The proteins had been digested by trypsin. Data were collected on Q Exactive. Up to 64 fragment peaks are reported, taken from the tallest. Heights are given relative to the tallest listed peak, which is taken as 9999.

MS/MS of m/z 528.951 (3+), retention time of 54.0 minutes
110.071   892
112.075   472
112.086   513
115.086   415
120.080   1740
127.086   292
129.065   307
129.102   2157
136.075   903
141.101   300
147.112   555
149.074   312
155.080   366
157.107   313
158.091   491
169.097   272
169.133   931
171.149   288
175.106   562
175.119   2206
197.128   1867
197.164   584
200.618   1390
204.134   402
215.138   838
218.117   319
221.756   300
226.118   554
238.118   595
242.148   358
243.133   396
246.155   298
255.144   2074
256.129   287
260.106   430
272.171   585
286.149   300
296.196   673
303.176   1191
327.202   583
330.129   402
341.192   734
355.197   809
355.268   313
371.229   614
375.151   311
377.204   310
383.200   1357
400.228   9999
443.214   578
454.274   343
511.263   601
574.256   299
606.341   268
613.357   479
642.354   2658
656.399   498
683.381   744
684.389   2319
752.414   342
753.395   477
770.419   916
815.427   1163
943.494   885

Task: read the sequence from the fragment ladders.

The precursor is at m/z 528.951, its charge is 3+, and its neutral mass is 1583.831 Da.

The y ladder begins at 19.018 (water plus a proton) and is read from the C-terminus:
y1 175.119: +156.101 = R
y2 246.155: +71.036 = A
y3 303.176: +57.021 = G
y4 400.228: +97.052 = P
y6 642.354: +242.126 = a gap, perhaps E + L/I, or K + N
y7 770.419: +128.065 = Q
The whole peptide (MH+) lies 814.42 above the last y ion, matching unidentified residues

b series from the N-terminal end, starting value H+ (1.007):
b(n) 355.268: +354.261 = unidentified residues
b(n) 613.357: +258.089 = a gap consistent with E + E
b(n) 684.389: +71.032 = A
b(n) 815.427: +131.038 = M
b(n) 943.494: +128.067 = Q

What the steps support is [gap 354.261][gap 258.089]AMQ[gap 242.126]PGAR; they leave the rest open.

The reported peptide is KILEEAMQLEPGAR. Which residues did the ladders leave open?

354.261: KIL, 354.263 by calculation
258.089: EE, 258.085 by calculation
242.126: LE, 242.127 by calculation
Total: 1583.834 Da calculated, 1583.831 Da from the precursor.

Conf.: 0.99
Interpreted peaks:
imm R-NH3: 112.086
internal PG-CO: 127.086
internal GA: 129.065
internal PG: 155.080
y1-H2O: 157.107
y1-NH3: 158.091
b3-H2O^2+: 169.133
y1: 175.119
y4^2+: 200.618
internal LE-CO: 215.138
internal PGA: 226.118
internal QL: 242.148
internal LE: 243.133
y2: 246.155
internal MQ: 260.106
y3-NH3: 286.149
y3: 303.176
internal EEA: 330.129
b3: 355.268
y4-NH3: 383.200
y4: 400.228
internal LEEA: 443.214
y5-H2O: 511.263
b5: 613.357
y6: 642.354
a6: 656.399
b6: 684.389
y7: 770.419
b7: 815.427
b8: 943.494